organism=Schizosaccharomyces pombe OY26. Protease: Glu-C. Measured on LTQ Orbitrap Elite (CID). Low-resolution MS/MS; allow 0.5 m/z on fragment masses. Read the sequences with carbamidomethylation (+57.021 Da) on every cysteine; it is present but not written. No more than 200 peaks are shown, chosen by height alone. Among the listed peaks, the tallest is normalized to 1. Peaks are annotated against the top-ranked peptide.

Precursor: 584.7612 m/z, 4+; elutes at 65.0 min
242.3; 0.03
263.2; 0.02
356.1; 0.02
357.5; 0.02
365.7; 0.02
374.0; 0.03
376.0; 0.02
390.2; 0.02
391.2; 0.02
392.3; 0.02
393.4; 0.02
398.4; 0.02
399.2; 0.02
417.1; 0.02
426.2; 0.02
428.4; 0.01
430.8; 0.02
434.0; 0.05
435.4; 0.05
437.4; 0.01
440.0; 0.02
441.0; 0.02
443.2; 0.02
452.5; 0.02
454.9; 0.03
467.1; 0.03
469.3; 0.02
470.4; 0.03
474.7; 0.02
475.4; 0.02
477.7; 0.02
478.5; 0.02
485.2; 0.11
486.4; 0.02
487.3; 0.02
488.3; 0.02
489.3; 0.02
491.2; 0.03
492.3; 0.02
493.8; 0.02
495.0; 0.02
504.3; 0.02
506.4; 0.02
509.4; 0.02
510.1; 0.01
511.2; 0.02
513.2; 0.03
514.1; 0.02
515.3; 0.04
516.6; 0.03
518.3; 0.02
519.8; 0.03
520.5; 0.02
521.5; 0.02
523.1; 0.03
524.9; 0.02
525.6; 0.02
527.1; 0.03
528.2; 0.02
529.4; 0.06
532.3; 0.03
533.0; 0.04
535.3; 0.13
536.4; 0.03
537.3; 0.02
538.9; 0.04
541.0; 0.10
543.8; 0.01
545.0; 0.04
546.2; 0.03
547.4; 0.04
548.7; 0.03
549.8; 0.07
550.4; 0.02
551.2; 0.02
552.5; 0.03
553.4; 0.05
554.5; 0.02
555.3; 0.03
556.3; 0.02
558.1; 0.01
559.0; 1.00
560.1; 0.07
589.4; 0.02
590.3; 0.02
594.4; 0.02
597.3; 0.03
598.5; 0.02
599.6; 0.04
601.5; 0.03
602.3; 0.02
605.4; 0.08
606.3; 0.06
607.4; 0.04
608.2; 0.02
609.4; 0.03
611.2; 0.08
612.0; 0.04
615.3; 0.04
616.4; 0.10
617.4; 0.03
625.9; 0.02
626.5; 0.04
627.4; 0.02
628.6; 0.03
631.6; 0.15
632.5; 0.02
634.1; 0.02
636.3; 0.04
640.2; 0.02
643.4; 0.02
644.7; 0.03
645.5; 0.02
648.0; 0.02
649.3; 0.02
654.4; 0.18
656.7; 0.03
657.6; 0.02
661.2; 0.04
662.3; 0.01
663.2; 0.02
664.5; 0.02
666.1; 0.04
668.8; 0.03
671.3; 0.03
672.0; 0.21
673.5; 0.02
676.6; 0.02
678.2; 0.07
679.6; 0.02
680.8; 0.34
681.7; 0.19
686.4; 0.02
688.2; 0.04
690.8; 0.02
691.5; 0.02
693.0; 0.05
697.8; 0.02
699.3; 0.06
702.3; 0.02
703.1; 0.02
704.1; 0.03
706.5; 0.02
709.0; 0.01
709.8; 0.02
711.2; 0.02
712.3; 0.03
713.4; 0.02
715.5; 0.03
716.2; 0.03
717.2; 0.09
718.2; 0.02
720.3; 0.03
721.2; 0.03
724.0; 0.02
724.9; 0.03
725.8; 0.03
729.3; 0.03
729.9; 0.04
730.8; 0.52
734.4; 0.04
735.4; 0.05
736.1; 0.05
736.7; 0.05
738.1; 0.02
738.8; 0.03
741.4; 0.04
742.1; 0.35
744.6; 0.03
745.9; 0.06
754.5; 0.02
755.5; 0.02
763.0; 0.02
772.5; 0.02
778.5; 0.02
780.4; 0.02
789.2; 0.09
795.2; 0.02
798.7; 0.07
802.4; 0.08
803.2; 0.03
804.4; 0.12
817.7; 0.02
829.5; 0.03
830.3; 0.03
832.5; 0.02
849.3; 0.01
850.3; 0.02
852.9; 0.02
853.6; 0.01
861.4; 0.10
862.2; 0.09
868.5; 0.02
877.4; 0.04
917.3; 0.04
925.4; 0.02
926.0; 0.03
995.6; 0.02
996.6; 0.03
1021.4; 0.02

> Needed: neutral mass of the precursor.
2335.016 Da, which is the difference m/z − 1.00728 multiplied by 4.

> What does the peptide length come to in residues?
It contains 18 residues.

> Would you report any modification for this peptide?
Yes. Mods: oxidation on M7.

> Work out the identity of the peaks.
242.3	b2+
559.0	y8++
611.2	b10++
615.3	b5+
616.4	y9++
672.0	y10-H2O++
680.8	y10++
730.8	y11++ or b17+++
742.1	y17+++
861.4	y13++
877.4	b7+

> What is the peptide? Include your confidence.
LKNMQDM[Oxidation]VEDYRNKYEDE 95%